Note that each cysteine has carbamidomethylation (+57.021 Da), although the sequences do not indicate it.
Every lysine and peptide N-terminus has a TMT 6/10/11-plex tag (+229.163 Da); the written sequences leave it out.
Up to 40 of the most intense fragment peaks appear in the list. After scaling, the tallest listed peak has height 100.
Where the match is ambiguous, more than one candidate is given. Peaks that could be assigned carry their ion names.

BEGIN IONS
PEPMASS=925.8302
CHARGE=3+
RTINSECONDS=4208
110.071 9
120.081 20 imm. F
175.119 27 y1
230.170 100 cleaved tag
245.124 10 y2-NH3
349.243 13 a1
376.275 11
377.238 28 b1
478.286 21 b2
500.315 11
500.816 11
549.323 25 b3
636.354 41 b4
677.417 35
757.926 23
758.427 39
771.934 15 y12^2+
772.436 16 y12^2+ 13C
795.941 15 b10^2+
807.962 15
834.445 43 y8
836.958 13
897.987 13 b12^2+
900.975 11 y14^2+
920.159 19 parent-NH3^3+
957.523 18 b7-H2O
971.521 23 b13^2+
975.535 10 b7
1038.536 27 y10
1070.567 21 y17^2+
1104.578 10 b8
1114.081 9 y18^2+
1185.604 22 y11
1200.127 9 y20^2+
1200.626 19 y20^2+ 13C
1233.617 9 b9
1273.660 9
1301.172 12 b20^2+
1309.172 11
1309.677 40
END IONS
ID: FTASPLEEEKFGFPAFSGISR (99%)
Modified residues: only the fixed ones
Formula: C124[13C]8H197N27[15N]2O36
Calculated monoisotopic mass: 2774.4685 Da
Precursor mass error: +0.1 ppm
Measured neutral mass: 2774.469 Da

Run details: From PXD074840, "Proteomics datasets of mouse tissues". The sample is from Mus musculus. The sample: strain: C57BL/6N; sex: male and female mixed in TMT set. Digestion enzyme: trypsin. The mass spectrometer used was Orbitrap Exploris 240, with HCD as the fragmentation method.